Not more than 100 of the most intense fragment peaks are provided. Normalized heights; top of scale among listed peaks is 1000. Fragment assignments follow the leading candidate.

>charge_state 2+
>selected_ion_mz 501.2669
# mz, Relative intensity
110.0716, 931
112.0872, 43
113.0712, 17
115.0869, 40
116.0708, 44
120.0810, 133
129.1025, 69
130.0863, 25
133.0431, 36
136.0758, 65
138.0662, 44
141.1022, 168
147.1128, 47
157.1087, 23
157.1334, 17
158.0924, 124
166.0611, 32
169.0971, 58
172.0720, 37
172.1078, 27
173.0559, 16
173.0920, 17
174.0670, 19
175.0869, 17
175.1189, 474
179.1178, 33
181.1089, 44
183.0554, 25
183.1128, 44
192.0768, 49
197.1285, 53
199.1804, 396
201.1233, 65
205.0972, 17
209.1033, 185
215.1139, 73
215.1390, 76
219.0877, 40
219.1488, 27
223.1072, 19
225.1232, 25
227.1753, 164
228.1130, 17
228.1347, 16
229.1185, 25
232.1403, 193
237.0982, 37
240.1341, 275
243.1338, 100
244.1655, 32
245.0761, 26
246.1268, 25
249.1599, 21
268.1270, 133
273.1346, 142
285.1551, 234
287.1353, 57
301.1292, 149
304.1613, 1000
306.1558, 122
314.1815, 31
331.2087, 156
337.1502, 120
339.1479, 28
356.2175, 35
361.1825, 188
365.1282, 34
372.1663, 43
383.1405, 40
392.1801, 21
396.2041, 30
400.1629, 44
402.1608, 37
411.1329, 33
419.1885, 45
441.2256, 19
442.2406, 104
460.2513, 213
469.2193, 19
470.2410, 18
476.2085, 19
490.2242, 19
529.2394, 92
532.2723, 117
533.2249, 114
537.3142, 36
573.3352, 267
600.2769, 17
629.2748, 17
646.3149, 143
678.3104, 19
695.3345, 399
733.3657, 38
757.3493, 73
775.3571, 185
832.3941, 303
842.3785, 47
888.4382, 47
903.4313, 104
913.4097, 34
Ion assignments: 175.1189 -> y1 +R, 232.1403 -> y2 +G, 361.1825 -> y3 +E, 476.2085 -> y4 +D, 646.3149 -> y6 +LG, 775.3571 -> y7 +E, 888.4382 -> y8 +L, 227.1753 -> b2 +LL, 356.2175 -> b3 +E, 157.1087 -> y1-H2O, 158.0924 -> y1-NH3, 215.1139 -> y2-NH3, 757.3493 -> y7-H2O, 199.1804 -> a2, 112.0872 -> imm. R-NH3
Hits: {"LLELGDEGR": "99%"}
Modified residues: none; Monoisotopic mass: 1000.5189 Da; Precursor mass error: +0.3 ppm; Explained intensity: 22%; Bond coverage: 7 of 8; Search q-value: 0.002; Peptide ends: one end was not made by the enzyme

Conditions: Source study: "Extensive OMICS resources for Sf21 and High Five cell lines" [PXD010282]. The study covers Spodoptera frugiperda and Trichoplusia ni. Sample conditions: strain: Sf21; material: cells; extract: tryptic peptides, high pH reversed-phase prefractionated; method: MaxQuant Andromeda peak list, HCD FTMS. Proteins were proteolysed with trypsin. Peaks come from MaxQuant's processed lists, in which most multiply charged fragments are given as 1+.